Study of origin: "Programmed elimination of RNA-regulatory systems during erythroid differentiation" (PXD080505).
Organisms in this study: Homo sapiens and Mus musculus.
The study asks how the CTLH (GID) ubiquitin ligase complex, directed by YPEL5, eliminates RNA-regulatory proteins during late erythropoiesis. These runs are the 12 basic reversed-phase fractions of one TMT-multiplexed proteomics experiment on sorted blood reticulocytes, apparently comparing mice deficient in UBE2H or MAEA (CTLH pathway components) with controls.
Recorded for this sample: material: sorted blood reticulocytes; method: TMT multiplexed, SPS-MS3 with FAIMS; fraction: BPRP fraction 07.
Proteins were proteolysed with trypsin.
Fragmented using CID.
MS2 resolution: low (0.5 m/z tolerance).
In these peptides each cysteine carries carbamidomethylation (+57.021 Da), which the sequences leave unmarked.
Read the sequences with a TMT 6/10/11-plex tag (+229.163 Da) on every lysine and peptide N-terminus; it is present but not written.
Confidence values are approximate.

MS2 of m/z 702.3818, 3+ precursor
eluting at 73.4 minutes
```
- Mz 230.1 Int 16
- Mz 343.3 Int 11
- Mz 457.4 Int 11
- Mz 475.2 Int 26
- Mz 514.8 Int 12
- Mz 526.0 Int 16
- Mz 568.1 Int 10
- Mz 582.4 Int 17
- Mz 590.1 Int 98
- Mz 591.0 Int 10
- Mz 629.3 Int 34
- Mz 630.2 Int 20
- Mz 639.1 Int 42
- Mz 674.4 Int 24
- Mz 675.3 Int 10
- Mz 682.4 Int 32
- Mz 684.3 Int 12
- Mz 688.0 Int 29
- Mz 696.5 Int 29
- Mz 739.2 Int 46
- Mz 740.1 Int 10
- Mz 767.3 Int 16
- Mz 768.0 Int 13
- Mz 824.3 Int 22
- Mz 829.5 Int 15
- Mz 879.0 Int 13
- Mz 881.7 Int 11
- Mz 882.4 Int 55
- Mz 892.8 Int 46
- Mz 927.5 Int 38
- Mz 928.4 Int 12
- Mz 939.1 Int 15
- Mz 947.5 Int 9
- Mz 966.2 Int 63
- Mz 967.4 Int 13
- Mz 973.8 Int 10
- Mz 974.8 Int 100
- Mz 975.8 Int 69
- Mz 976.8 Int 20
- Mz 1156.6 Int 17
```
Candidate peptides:
- IGGVQQDTILAEGLHFR with a sodium ion in place of a proton (+21.982 Da) (unlocalised)	fairly confident, 90%
Fragment annotation: 230.1 y3++; 343.3 b1; 457.4 b3; 526.0 b8++; 582.4 b9++; 629.3 y5; 639.1 b10++; 674.4 b11++; 684.3 b5; 696.5 precursor-H2O+++; 739.2 b12++; 824.3 b14++; 829.5 y7; 882.4 y16++; 892.8 b15++; 966.2 b16++; 1156.6 y10